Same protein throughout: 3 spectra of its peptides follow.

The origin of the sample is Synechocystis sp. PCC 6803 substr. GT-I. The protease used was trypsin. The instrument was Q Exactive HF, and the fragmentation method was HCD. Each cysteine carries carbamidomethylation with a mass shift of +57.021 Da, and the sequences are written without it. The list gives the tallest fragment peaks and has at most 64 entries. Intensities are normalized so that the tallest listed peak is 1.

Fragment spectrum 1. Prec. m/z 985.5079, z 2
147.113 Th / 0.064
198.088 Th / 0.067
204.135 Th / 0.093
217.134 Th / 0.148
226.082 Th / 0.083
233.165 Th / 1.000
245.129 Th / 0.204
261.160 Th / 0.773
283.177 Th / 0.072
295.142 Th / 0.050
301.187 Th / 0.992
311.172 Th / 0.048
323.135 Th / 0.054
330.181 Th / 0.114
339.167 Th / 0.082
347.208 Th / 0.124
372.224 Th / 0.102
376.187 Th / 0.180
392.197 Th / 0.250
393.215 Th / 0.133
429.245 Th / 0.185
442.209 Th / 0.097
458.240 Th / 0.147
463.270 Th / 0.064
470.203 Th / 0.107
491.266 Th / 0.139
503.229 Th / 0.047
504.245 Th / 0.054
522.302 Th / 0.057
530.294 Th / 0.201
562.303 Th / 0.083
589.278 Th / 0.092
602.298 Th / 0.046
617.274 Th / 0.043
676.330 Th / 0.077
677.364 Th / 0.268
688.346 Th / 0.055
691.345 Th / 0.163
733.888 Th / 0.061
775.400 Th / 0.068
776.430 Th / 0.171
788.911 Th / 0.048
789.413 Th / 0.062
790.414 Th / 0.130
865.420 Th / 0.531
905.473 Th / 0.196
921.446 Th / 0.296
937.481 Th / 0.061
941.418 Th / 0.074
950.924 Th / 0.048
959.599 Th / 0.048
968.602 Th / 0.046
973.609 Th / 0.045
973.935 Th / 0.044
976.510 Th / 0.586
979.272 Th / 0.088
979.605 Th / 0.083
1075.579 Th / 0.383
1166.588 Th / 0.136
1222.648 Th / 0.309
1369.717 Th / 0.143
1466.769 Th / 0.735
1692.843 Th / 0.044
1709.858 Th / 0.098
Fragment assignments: 147.113 (y1); 204.135 (y2); 217.134 (internal-PF-CO); 233.165 (a2); 245.129 (internal-PF); 261.160 (b2); 283.177 (y3-H2O); 295.142 (internal-FF); 301.187 (y3); 372.224 (y4); 376.187 (b3); 392.197 (internal-PFF); 429.245 (y5); 491.266 (internal-PFFV); 504.245 (b4); 530.294 (y6); 562.303 (internal-PFFVA); 677.364 (y7); 691.345 (internal-PFFVAE); 733.888 (y14^2+); 776.430 (y8); 788.911 (y15-H2O^2+); 789.413 (y15-H2O^2+ 13C); 905.473 (y9); 976.510 (y10); 1075.579 (y11); 1222.648 (y12); 1369.717 (y13); 1466.769 (y14); 1692.843 (y16-NH3); 1709.858 (y16)
ID: FLS[+27.9949]QPFFVAEVFTGAPGK
Est. probability: 90%
Other candidates: none found

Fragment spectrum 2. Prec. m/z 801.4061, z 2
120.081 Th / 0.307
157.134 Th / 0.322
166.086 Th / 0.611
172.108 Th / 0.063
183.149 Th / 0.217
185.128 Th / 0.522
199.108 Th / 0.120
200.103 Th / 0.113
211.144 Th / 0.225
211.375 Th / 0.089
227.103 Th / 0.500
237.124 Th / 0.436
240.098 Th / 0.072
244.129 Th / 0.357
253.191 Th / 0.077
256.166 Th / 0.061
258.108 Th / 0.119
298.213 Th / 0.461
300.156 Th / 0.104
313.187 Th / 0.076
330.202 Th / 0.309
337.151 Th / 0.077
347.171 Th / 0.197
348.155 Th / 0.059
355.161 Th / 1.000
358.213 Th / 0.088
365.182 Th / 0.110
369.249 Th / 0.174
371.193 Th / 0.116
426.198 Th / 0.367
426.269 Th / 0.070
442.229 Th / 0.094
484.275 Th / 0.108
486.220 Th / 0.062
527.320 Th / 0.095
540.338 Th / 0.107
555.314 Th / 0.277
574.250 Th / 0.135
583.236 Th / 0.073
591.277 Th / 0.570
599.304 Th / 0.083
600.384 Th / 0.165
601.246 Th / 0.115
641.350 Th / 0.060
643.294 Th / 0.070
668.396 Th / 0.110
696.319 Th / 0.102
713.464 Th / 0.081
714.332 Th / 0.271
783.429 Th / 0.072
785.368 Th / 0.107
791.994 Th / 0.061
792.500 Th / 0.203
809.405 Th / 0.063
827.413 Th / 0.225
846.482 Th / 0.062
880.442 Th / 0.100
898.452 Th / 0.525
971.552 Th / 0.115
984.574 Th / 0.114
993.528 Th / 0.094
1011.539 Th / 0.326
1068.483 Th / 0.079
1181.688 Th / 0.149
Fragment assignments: 120.081 (imm F); 157.134 (a2); 166.086 (y1); 172.108 (internal-QA-CO); 183.149 (internal-LP-CO); 185.128 (b2); 199.108 (internal-PE-CO); 200.103 (internal-QA); 211.144 (internal-LP); 227.103 (internal-PE); 237.124 (y2); 240.098 (internal-EQ-H2O); 258.108 (internal-EQ); 298.213 (b3); 300.156 (internal-GEL); 337.151 (internal-PEQ-H2O); 347.171 (y3-H2O); 348.155 (y3-NH3); 355.161 (internal-PEQ); 365.182 (y3); 369.249 (b4); 371.193 (internal-LAGE); 426.198 (internal-PEQA); 426.269 (b5); 527.320 (a6); 555.314 (b6); 574.250 (y5-NH3); 591.277 (y5); 668.396 (b7); 783.429 (b8); 880.442 (b9-H2O); 898.452 (b9); 993.528 (b10-H2O); 1011.539 (b10)
ID: AILAGELDDLPEQAF
Est. probability: 99%
Other candidates: none found

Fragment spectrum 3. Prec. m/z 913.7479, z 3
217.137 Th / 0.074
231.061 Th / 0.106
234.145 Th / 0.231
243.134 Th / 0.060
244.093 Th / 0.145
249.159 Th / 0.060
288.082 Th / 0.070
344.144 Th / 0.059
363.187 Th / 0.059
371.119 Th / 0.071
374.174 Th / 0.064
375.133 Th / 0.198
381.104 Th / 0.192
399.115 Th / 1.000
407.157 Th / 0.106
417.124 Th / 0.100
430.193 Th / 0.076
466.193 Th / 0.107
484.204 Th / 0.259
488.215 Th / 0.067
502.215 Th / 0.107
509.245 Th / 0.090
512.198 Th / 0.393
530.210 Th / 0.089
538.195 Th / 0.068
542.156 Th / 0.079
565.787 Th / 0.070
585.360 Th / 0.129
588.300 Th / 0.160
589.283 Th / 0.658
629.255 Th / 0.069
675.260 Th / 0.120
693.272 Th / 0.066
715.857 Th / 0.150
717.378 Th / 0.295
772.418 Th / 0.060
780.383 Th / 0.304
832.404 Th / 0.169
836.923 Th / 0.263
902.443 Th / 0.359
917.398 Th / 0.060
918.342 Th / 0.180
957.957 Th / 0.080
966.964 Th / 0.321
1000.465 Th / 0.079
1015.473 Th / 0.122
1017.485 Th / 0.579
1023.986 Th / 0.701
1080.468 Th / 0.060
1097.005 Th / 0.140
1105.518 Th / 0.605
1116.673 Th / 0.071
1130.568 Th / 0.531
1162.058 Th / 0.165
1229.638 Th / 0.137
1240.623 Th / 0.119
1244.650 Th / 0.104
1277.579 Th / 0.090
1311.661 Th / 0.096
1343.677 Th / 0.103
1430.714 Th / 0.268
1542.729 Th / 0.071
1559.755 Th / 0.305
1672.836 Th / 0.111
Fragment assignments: 231.061 (internal-N[+0.9840]D); 234.145 (y2); 243.134 (internal-IE); 244.093 (internal-NE); 288.082 (internal-GN[+0.9840]D); 344.144 (internal-N[+0.9840]DL); 363.187 (y3); 374.174 (internal-EMI); 375.133 (internal-NEM); 399.115 (b4-H2O); 407.157 (internal-YNE); 417.124 (b4); 430.193 (internal-ESNV); 488.215 (internal-NEMI); 502.215 (a5); 509.245 (y9^2+); 512.198 (b5-H2O); 530.210 (b5); 538.195 (internal-YNEM); 565.787 (y10^2+); 589.283 (y5); 675.260 (b6-H2O); 693.272 (b6); 715.857 (y13^2+); 717.378 (y6); 780.383 (y14^2+); 832.404 (y7); 836.923 (y15^2+); 902.443 (y16^2+); 918.342 (b8-H2O); 957.957 (y17-H2O^2+); 966.964 (y17^2+); 1000.465 (y9-NH3); 1015.473 (y18-NH3^2+); 1017.485 (y9); 1023.986 (y18^2+); 1097.005 (y19-NH3^2+); 1105.518 (y19^2+); 1130.568 (y10); 1162.058 (y20^2+); 1229.638 (y11); 1343.677 (y12); 1430.714 (y13); 1542.729 (y14-NH3); 1559.755 (y14); 1672.836 (y15)
ID: EGN[+0.9840]DLYNEMIESNVINADKPEESK
Est. probability: 90%
Other candidates: none found

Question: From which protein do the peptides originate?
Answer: ATP synthase subunit beta (atpD, P26527).

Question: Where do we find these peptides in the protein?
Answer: EGNDLYNEMIESNVINADKPEESK (198-221), FLSQPFFVAEVFTGAPGK (420-437), AILAGELDDLPEQAF (450-464).

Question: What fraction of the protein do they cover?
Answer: 12% of the protein: 57 of 483 residues.